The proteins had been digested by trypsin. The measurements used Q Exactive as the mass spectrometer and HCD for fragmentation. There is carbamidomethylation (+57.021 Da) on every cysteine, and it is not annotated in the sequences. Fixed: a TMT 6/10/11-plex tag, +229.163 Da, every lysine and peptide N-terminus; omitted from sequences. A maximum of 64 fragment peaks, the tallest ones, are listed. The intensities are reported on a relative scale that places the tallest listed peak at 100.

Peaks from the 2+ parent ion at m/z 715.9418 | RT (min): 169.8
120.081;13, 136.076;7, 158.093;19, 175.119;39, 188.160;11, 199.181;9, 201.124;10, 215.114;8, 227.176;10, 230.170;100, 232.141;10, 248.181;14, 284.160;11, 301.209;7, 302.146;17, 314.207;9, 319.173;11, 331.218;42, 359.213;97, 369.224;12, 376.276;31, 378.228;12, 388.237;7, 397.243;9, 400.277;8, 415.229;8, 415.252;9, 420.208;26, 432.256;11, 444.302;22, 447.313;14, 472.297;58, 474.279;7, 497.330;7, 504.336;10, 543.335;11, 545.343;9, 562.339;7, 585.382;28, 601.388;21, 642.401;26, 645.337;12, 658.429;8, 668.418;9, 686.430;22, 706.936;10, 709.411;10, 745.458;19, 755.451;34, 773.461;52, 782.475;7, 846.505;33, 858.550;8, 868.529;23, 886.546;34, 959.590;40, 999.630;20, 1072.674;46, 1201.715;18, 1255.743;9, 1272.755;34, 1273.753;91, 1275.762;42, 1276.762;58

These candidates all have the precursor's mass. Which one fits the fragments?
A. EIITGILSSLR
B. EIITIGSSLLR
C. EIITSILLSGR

C, peptide EIITSILLSGR. b and y ions matched to peaks: 9 for A, 9 for B and 17 for C.

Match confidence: secure
Identified fragments: 175.119 (y1), 232.141 (y2), 319.173 (y3), 432.256 (y4), 545.343 (y5), 658.429 (y6), 745.458 (y7), 846.505 (y8), 959.590 (y9), 1072.674 (y10), 359.213 (b1), 472.297 (b2), 585.382 (b3), 686.430 (b4), 773.461 (b5), 886.546 (b6), 999.630 (b7), 158.093 (y1-NH3), 215.114 (y2-NH3), 302.146 (y3-NH3), 415.229 (y4-NH3), 668.418 (b4-H2O), 755.451 (b5-H2O), 868.529 (b6-H2O), 331.218 (a1), 444.302 (a2), 858.550 (a6), 706.936 (precursor-H2O++), 199.181 (internal II-CO), 201.124 (internal SI), 227.176 (internal II), 314.207 (internal SIL), 415.252 (internal IITS), 230.170 (tag ion)